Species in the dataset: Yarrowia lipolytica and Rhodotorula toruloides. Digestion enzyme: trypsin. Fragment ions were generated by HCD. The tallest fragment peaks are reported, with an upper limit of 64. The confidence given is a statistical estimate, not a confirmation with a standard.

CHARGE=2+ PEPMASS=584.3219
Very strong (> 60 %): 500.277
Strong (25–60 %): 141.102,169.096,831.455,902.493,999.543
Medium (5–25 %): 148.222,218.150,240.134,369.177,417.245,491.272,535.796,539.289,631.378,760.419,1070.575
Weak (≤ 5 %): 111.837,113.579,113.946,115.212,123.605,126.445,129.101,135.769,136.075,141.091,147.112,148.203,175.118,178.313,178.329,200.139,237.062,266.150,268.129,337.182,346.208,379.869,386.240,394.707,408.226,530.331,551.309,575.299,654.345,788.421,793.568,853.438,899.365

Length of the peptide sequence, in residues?
12 amino acid residues.

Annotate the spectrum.
y_1 147.112; y_2 218.150; y_3 346.208; y_4 417.245; y_5 530.331; y_6 631.378; y_7 760.419; y_8 831.455; y_9 902.493; y_10 999.543; y_10(2+) 500.277; y_11 1070.575; y_11(2+) 535.796; b_2 169.096; b_3 266.150; b_4 337.182; b_5 408.226; y_1-H2O 129.101; y_2-H2O 200.139; y_10-H2O(2+) 491.272; a_2 141.102; int(APA) 240.134; int(PAAE) 369.177

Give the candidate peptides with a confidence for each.
PAPAAETLAQAK [confident, 99%]

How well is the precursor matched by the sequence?
The error is -0.2 ppm relative to the theoretical m/z of 584.3220.

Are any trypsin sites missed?
There are none.